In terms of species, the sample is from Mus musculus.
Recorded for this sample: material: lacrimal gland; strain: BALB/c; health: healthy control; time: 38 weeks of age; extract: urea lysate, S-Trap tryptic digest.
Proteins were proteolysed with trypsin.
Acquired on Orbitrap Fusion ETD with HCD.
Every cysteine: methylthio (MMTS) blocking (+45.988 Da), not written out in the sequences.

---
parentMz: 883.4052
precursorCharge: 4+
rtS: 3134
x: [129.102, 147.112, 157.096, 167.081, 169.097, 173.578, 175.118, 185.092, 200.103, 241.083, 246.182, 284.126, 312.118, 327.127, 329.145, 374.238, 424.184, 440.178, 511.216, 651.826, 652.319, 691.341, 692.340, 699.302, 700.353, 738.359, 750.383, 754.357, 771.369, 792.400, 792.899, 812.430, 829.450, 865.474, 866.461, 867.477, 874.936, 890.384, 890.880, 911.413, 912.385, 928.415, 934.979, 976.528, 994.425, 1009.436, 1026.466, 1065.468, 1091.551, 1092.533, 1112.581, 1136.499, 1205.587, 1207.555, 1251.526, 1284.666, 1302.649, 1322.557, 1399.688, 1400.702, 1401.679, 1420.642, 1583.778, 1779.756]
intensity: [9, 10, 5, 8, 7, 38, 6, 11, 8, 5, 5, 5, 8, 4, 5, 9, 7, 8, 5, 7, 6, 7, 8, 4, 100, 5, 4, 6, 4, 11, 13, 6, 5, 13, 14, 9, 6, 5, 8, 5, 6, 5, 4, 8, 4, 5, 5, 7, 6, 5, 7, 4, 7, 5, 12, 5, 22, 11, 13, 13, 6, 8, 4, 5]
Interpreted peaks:
147.112 → y1
246.182 → y2
374.238 → y3
829.450 → y7
976.528 → y8
1091.551 → y9
1205.587 → y10
1302.649 → y11
651.826 → y11^2
1399.688 → y12
700.353 → y12^2
1583.778 → y14
792.400 → y14^2
1322.557 → b12
1779.756 → b17
890.384 → b17^2
129.102 → y1-18
812.430 → y7-17
691.341 → y12-18^2
241.083 → b2-18
312.118 → b3-18
440.178 → b4-18
511.216 → b5-18
157.096 → int PS-28
167.081 → int PS-18
169.097 → int PA
185.092 → int PS
200.103 → int AQ
284.126 → int ADP
327.127 → int PND
329.145 → int EAQ
424.184 → int PPND
792.899 → y14^2+i
890.880 → b17^2+i
1400.702 → y12+i
Possible sequences: {"EEAQAGEQDLNHEAAADPAPSPPNDFQNNVQVK": "probable"}
Modified residues: none
Molecular formula: C148H224N44O57
Calculated mass: 3529.5982 Da
Precursor error: -1.8 ppm
Matched intensity: 63%
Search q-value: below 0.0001
Measured neutral mass: 3529.592 Da